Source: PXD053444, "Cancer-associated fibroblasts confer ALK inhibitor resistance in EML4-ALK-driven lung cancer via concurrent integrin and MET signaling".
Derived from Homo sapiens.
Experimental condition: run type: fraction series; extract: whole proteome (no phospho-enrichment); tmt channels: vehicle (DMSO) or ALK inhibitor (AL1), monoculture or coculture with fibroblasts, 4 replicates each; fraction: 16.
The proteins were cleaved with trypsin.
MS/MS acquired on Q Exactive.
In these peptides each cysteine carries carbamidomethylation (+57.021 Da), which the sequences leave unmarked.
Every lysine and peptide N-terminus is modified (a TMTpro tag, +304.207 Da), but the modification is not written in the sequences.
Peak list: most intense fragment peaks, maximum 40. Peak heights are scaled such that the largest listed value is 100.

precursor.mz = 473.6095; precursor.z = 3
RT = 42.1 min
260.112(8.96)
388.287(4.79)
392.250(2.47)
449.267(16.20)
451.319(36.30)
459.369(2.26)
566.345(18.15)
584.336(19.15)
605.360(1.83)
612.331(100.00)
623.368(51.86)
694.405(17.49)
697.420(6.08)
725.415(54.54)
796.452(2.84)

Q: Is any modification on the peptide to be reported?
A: No, none to report.

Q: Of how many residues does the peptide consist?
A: The peptide is 8 residues long.

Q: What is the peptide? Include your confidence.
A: SGYLAGDK
Certainty: very high

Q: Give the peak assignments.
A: 392.250 -> b1; 449.267 -> b2; 451.319 -> y1; 566.345 -> y2; 584.336 -> a3; 605.360 -> y3-H2O; 612.331 -> b3; 623.368 -> y3; 694.405 -> y4; 697.420 -> a4; 725.415 -> b4; 796.452 -> b5